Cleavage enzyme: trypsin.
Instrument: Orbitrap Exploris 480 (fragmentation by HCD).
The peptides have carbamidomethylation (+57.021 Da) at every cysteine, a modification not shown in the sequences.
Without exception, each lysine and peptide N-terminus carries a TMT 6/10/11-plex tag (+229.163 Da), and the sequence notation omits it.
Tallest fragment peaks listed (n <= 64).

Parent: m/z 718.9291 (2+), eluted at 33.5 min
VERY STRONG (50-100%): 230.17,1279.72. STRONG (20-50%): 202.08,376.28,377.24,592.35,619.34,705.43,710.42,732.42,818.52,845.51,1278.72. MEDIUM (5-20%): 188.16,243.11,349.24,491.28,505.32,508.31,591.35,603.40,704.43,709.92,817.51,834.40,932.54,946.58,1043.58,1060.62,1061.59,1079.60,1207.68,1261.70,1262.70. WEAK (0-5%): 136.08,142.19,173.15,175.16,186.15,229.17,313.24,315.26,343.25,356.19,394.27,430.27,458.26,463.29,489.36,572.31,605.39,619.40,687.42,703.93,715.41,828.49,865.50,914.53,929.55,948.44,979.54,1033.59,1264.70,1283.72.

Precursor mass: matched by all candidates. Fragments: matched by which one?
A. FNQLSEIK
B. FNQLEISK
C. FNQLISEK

Candidate C.

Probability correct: 0.99
Peak annotations: whole tag 230.17 | NQ internal 243.11 | a1 349.24 | NQL internal 356.19 | y1 376.28 | b1 377.24 | a2 463.29 | b2 491.28 | y2 505.32 | a3 591.35 | y3 592.35 | b3 619.34 | a4 704.43 | y4 705.43 | precursor-H2O(2+) 709.92 | precursor-NH3(2+) 710.42 | b4 732.42 | a5 817.51 | y5 818.52 | b5 845.51 | b6-H2O 914.53 | y6-NH3 929.55 | b6 932.54 | y6 946.58 | b7-H2O 1043.58 | y7 1060.62 | b7 1061.59